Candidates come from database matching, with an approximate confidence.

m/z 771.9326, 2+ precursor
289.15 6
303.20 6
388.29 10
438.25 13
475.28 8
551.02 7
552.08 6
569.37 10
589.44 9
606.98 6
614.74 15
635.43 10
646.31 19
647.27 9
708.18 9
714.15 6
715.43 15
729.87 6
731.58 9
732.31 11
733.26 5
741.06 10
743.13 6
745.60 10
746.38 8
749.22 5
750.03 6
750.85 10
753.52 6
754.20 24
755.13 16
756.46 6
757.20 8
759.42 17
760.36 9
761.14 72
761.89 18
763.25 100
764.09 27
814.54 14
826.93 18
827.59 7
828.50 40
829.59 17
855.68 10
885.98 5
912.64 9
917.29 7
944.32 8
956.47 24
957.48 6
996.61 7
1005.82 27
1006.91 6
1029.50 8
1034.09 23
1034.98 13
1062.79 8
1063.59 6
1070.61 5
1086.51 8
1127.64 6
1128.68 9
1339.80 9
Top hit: EGEGTLKPSLDLVGK [0.99]
Formula: C67H115N17O24
Precursor error: +13.3 ppm
Bond coverage: 6 of 14
Labelled peaks: y3 at 303.20 | y7 at 731.58 | y8 at 828.50 | y9 at 956.47 | b7 at 715.43 | b11 at 1127.64 | b13 at 1339.80 | b6-H2O at 569.37 | parent-H2O++ at 763.25 | y8 isotope at 829.59 | y9 isotope at 957.48

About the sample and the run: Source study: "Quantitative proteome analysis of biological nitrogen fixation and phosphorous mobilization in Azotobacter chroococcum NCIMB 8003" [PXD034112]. Sample details: organism: Azotobacter chroococcum; strain: NCIMB 8003; material: cells. Digested with trypsin. The instrument in this experiment was Orbitrap Fusion; ions were fragmented by CID. Fragment tolerance: 0.5 m/z.